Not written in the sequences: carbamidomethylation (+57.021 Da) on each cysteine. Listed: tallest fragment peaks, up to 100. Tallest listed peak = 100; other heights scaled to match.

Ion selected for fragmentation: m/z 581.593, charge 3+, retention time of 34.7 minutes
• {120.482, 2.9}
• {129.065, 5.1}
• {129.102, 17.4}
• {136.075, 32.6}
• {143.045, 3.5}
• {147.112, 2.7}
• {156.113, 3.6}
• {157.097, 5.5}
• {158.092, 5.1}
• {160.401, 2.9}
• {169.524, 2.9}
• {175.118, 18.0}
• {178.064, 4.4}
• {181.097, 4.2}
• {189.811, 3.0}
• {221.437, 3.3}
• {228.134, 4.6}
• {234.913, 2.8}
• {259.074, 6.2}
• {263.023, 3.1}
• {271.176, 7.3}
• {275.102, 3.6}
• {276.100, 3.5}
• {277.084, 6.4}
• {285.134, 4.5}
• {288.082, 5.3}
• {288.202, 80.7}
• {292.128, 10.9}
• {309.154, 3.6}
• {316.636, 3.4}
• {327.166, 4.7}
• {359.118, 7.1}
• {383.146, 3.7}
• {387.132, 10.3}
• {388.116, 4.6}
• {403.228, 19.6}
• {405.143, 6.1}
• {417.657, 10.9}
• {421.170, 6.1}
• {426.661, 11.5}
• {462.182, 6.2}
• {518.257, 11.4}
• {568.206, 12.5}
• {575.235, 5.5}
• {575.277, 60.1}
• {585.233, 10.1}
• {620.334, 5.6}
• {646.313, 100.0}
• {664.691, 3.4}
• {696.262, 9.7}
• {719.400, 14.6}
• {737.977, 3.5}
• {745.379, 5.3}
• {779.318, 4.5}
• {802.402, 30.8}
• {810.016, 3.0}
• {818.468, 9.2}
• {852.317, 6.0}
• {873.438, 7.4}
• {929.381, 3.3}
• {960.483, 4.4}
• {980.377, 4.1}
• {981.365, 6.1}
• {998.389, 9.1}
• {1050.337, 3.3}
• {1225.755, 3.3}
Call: YQEM[Oxidation]QSSAGVAGDDLR, probability 99%
Modifications: oxidation on M4
Monoisotopic mass: 1741.7577 Da
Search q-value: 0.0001
Source protein: Keratin 5 (LOC115584555, A0A671UA90)
Protein positions: 353-368
Species: Sparus aurata
Order taken from the database: Y1-Q2
Annotation: 646.313: y6; 288.202: y2; 575.277: y5; 136.075: imm Y; 802.402: y8; 403.228: y3; 175.118: y1; 129.102: internal GV-CO; 568.206: b4; 518.257: y4; 292.128: b2; 387.132: internal QEM[Oxidation]-H2O; 696.262: b5; 998.389: b9; 873.438: y9; 271.176: y2-NH3; 359.118: internal AGDD; 277.084: internal EM[Oxidation]; 259.074: internal EM[Oxidation]-H2O; 405.143: internal QEM[Oxidation]; 421.170: b3; 981.365: b9-NH3; 852.317: b7-H2O; 157.097: internal GV; 288.082: internal GDD; 745.379: y7; 129.065: internal AG; 158.092: y1-NH3; 228.134: internal AGV; 980.377: b9-H2O; 275.102: b2-NH3; 276.100: internal M[Oxidation]Q

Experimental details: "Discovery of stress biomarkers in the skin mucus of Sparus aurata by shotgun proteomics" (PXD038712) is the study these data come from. Sample source (organism): Sparus aurata. Enzyme used for proteolysis: trypsin. Recorded on Q Exactive.